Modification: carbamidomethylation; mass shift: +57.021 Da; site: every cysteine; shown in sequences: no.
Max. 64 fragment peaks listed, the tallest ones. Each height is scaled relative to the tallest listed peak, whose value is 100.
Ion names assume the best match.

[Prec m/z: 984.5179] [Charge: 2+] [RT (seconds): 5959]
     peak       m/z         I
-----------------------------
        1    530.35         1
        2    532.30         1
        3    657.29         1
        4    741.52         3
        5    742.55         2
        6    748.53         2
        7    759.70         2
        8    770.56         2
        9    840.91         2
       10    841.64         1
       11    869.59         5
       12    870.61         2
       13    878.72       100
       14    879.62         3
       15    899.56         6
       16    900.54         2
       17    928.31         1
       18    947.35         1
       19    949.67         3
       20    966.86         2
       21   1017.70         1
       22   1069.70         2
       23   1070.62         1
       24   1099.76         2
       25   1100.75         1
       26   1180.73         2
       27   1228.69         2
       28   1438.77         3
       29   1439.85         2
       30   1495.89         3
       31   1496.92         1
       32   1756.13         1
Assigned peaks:
m/z 869.59: b8
m/z 870.61: b8 iso1
m/z 878.72: y17(2+)
m/z 899.56: y9
m/z 900.54: y9 iso1
m/z 1069.70: b10
m/z 1070.62: b10 iso1
m/z 1099.76: y11
m/z 1100.75: y11 iso1
m/z 1438.77: y14
m/z 1439.85: y14 iso1
m/z 1495.89: y15
m/z 1496.92: y15 iso1
Matches:
1. IVPYGPIEISPAAQGVHYG 0.99
Modifications: none
Mass error: +3.0 ppm
Share of listed intensity explained: 79%
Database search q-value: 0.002
Source protein: Probable branched-chain-amino-acid aminotransferase (ilvE, P63512)
Residues: 48-66
Order taken from the database: I1-V2, P3-Y4, P6-E8, I9-S10, P11-G19

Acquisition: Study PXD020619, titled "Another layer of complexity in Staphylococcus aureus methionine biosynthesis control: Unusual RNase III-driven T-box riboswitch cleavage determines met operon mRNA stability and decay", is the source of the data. The sample was taken from Staphylococcus aureus subsp. aureus str. Newman. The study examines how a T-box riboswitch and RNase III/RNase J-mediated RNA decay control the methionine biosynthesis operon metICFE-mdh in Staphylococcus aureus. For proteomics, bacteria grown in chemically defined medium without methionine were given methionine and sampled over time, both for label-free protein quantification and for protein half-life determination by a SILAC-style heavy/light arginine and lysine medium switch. The sample: strain: Newman; material: cells; medium: chemically defined medium without methionine; treatment: methionine addition after methionine deprivation; dose: 10 mM methionine; time: 240 min after methionine addition; method: Orbitrap Elite, label-free. The proteins were cleaved with trypsin. Peptides were fragmented with CID. Fragment masses are of low resolution, good to about 0.5 m/z.